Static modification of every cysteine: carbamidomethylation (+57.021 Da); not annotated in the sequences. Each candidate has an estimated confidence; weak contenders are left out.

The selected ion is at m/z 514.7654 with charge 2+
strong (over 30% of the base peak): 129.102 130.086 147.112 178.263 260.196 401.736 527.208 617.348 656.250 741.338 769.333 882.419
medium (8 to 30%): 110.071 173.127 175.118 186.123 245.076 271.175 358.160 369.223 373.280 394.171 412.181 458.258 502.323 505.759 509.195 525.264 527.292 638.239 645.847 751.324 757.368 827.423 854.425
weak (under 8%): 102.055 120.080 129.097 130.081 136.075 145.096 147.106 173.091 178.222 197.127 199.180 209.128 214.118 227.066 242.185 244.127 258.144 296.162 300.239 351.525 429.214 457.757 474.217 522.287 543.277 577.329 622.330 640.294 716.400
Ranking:
#1 (-17.03)-QDGKDEIIK 99%
Modifications: cyclisation to pyroglutamate on the N-terminus
Calculated monoisotopic mass: 1027.5186 Da
Matched intensity: 70%
From protein: Cytoplasmic FMR1-interacting protein (CYFIP2, A0A096N9L4)
Residues: 1213-1221
Measured neutral mass: 1027.516 Da
Interpreted peaks: imm(E) = 102.055, y1-H2O+ = 129.102, y1-NH3+ = 130.086, y1+ = 147.112, internal-GK = 186.123, b2+ = 227.066, y2-H2O+ = 242.185, internal-KD = 244.127, internal-DE = 245.076, y2+ = 260.196, internal-DEI = 358.160, y3+ = 373.280, b4-H2O+ = 394.171, y7++ = 401.736, b4+ = 412.181, y4+ = 502.323, p-H2O++ = 505.759, b5-H2O+ = 509.195, b5+ = 527.208, y5+ = 617.348, b6-H2O+ = 638.239, b6+ = 656.250, a7+ = 741.338, b7-H2O+ = 751.324, b7+ = 769.333, a8+ = 854.425, b8+ = 882.419

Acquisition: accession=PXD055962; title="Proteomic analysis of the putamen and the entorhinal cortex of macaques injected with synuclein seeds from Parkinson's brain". Putamen and entorhinal cortex patches lysed in RIPA; 5 µg protein short SDS-PAGE, in-gel trypsin digestion, peptide extraction; label-free LC-MS/MS on Orbitrap Fusion Lumos. Sample conditions: organism: Papio (baboon). The peptides come from proteins digested with trypsin. Instrument and fragmentation method: Orbitrap Fusion Lumos, HCD.